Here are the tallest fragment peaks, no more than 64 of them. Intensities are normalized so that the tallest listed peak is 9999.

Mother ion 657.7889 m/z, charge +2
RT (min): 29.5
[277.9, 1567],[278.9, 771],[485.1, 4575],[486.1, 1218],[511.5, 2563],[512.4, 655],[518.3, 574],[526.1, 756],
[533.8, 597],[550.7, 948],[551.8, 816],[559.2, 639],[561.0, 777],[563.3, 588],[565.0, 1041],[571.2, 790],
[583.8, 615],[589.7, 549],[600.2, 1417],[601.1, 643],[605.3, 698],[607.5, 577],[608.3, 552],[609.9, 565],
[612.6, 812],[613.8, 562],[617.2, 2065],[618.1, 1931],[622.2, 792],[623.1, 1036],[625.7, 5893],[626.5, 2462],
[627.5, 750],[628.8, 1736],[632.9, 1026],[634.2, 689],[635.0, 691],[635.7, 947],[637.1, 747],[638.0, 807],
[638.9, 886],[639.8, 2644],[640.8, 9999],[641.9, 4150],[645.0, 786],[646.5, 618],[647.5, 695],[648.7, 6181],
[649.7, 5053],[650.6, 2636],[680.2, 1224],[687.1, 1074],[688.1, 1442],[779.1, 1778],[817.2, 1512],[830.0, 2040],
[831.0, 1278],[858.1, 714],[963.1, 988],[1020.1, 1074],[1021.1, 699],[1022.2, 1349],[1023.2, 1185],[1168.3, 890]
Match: M[Oxidation]FGM[Oxidation]ESDPAAVK (98%)
Formula: C55H87N13O20S2 | Monoisotopic mass: 1313.5632 Da | Mass error: +0.1 ppm | Intensity explained: 22% | Bonds covered: 6 of 11 | Residues the ladder does not order: M1-F2, M4-E5, P8-V11
Marked peaks:
[277.9, 1567] = unassigned,[278.9, 771] = unassigned,[485.1, 4575] = y(5),[486.1, 1218] = y(5) 13C,[511.5, 2563] = unassigned,[512.4, 655] = unassigned,[518.3, 574] = unassigned,[526.1, 756] = unassigned,
[533.8, 597] = unassigned,[550.7, 948] = unassigned,[551.8, 816] = unassigned,[559.2, 639] = unassigned,[561.0, 777] = unassigned,[563.3, 588] = unassigned,[565.0, 1041] = unassigned,[571.2, 790] = unassigned,
[583.8, 615] = unassigned,[589.7, 549] = unassigned,[600.2, 1417] = y(6),[601.1, 643] = y(6) 13C,[605.3, 698] = unassigned,[607.5, 577] = unassigned,[608.3, 552] = unassigned,[609.9, 565] = unassigned,
[612.6, 812] = unassigned,[613.8, 562] = unassigned,[617.2, 2065] = unassigned,[618.1, 1931] = unassigned,[622.2, 792] = unassigned,[623.1, 1036] = unassigned,[625.7, 5893] = unassigned,[626.5, 2462] = unassigned,
[627.5, 750] = unassigned,[628.8, 1736] = unassigned,[632.9, 1026] = unassigned,[634.2, 689] = unassigned,[635.0, 691] = unassigned,[635.7, 947] = unassigned,[637.1, 747] = unassigned,[638.0, 807] = unassigned,
[638.9, 886] = unassigned,[639.8, 2644] = unassigned,[640.8, 9999] = unassigned,[641.9, 4150] = unassigned,[645.0, 786] = unassigned,[646.5, 618] = unassigned,[647.5, 695] = unassigned,[648.7, 6181] = precursor-H2O 2+,
[649.7, 5053] = unassigned,[650.6, 2636] = unassigned,[680.2, 1224] = unassigned,[687.1, 1074] = y(7),[688.1, 1442] = unassigned,[779.1, 1778] = unassigned,[817.2, 1512] = unassigned,[830.0, 2040] = b(7),
[831.0, 1278] = b(7) 13C,[858.1, 714] = unassigned,[963.1, 988] = y(9),[1020.1, 1074] = y(10),[1021.1, 699] = y(10) 13C,[1022.2, 1349] = unassigned,[1023.2, 1185] = unassigned,[1168.3, 890] = b(11)

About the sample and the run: Digestion of the proteins employed trypsin. Precursors were fragmented using CID. The fragment scans are low resolution (about ±0.5 m/z).